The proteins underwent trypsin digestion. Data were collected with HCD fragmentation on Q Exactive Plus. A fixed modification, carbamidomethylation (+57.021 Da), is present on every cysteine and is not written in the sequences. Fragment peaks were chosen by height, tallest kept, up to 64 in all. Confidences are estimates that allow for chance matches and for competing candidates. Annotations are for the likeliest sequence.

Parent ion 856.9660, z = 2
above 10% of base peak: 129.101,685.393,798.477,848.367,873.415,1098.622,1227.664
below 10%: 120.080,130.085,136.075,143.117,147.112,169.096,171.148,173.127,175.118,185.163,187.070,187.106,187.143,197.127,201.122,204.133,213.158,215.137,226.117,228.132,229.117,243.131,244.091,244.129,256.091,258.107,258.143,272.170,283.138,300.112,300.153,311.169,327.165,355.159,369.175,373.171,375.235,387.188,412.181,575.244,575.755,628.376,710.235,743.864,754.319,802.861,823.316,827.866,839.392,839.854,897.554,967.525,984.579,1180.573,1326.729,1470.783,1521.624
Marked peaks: y1 +R (175.118), y3 +TV (375.235), y6 +PGV (628.376), y7 +G (685.393), y8 +L (798.477), y9 +V (897.554), y10 +S (984.579), y11 +N (1098.622), y12 +E (1227.664), y13 +V (1326.729), y15 +GS (1470.783), b2 +IE (243.131), b3 +G (300.153), b4 +S (387.188), b4-H2O (369.175), a2 (215.137), int. GSV-H2O (226.117), int. GSV (244.129), int. GVT (258.143), int. GPGV (311.169), int. EGSV (373.171)
Peptide: IEGSVENSVLGPGVTVR [very high, 99%]
Modifications: none
Chemical formula: C73H125N21O26
Monoisotopic mass: 1711.9105 Da
Share of listed intensity explained: 38%
Observed mass: 1711.917 Da